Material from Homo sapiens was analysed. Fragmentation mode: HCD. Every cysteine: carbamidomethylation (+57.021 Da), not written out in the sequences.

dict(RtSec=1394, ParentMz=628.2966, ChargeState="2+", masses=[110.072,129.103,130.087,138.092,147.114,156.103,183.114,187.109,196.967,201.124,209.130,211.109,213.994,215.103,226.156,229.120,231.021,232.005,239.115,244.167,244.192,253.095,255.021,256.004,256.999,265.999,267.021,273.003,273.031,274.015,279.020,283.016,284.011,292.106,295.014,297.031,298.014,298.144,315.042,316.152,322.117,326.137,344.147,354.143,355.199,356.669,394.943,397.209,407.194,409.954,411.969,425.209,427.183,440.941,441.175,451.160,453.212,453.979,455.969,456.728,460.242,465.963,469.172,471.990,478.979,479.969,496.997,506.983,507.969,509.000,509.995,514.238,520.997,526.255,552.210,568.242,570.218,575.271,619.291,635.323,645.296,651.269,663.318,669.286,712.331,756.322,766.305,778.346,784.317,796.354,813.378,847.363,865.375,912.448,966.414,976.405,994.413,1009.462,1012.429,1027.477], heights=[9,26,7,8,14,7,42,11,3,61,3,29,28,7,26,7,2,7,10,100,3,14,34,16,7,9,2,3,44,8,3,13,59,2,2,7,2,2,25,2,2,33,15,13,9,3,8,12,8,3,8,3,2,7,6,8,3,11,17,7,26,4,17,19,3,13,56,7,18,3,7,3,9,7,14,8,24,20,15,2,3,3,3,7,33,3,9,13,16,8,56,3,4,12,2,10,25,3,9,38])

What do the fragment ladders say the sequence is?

A precursor at m/z 628.2966 with charge 2+ means a neutral mass of 1254.579 Da.

y ladder as read from the C-terminus, with water plus a proton (19.018) as the base:
y1 147.114: +128.096 = K
y2 244.167: +97.053 = P
y4 460.242: +216.075 = a gap that could be D + T, or E + S
y5 575.271: +115.029 = D
y6 712.331: +137.060 = H
y7 813.378: +101.047 = T
y8 912.448: +99.070 = V
y9 1027.477: +115.029 = D
Beyond the last y ion, up to the whole peptide (MH+): 228.11 = a gap that could be D + L/I, or E + V, or M + P

Reading the b ions from the N-terminus, with a proton (1.007) as the start:
b2 229.120: +228.113 = a gap that could be D + L/I, or E + V, or M + P
b3 344.147: +115.027 = D
b? 796.354: +452.207 = a stretch of undetermined residues
b? 1012.429: +216.075 = a gap that could be D + T, or E + S
From the last b ion to the whole peptide (MH+ - H2O): 225.15 = a gap that could be K + P

The steps fix [228.113]DVTHD[216.075]PK, where a mass stands for residues that they leave open.

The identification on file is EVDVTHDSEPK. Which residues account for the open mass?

Gap 228.113 -> EV (228.111)
Gap 216.075 -> SE (216.075)
Whole peptide: calculated 1254.573 Da, measured 1254.579.

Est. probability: 0.99
Assigned peaks: 110.07 immonium H; 129.10 y1-18; 130.09 y1-17; 147.11 y1; 187.11 internal VD-28; 201.12 a2; 211.11 b2-18; 215.10 internal VD; 226.16 y2-18; 229.12 b2; 239.12 internal TH; 244.17 y2; 253.10 internal HD; 316.15 a3; 326.14 b3-18; 344.15 b3; 354.14 internal THD; 355.20 y3-18; 356.67 y6^2; 407.19 y7^2; 425.21 b4-18; 441.18 internal THDS; 453.21 internal DVTH; 456.73 y8^2; 460.24 y4; 469.17 internal HDSE; 514.24 y9^2; 526.26 b5-18; 575.27 y5; 619.29 p-18^2; 663.32 b6-18; 712.33 y6; 778.35 b7-18; 796.35 b7; 813.38 y7; 865.38 b8-18; 912.45 y8; 994.41 b9-18; 1009.46 y9-18; 1012.43 b9; 1027.48 y9